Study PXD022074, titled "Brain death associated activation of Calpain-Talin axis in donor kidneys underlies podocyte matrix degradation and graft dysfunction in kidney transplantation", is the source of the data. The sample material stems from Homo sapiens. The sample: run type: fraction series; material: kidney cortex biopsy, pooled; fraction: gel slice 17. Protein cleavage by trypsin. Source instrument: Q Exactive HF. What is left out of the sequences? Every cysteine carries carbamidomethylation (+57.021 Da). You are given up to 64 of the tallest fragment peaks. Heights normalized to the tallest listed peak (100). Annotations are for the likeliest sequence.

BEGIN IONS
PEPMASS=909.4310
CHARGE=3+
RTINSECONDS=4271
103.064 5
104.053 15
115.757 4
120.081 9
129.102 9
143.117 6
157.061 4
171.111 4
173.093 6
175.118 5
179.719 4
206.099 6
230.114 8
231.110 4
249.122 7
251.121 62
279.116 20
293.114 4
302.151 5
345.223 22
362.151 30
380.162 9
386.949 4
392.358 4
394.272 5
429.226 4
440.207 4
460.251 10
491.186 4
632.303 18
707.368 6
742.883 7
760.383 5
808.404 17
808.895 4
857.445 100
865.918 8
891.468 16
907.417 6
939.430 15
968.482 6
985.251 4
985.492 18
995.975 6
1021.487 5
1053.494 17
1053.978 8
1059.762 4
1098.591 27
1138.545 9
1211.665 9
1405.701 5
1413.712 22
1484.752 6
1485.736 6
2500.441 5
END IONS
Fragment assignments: y1 = 175.118; y3 = 345.223; y4 = 460.251; y6 = 632.303; y7 = 760.383; y8 = 857.445; y8++ = 429.226; y9 = 985.492; y10 = 1098.591; y11 = 1211.665; y13 = 1413.712; y13++ = 707.368; y14 = 1484.752; y14++ = 742.883; y15++ = 808.404; y16++ = 865.918; y17++ = 939.430; y18++ = 995.975; y19++ = 1053.494; y21++ = 1138.545; b2 = 279.116; b3 = 380.162; y9-NH3 = 968.482; y19-CH4SO++ = 1021.487; b3-H2O = 362.151; a2 = 251.121; internal GI-CO = 143.117; internal GI = 171.111; internal TA = 173.093; internal TAG = 230.114; internal FT-H2O = 231.110; internal FT = 249.122; Imm-M = 104.053; Imm-F = 120.081
Shortlist:
1. MFTAGIDLM[Oxidation]DMASDILQPKGDDVAR 99%
PTMs: oxidation on M9
Elemental formula: C115H188N30O40S3
Precursor error: -1.8 ppm
Cleavages seen: 19 of 24
Source protein: Delta(3,5)-Delta(2,4)-dienoyl-CoA isomerase, mitochondrial (ECH1, Q13011)
Location: 113-137
Order not shown by the fragments: M1-F2, G5-I6, S13-D14, G20-D21, V23-A24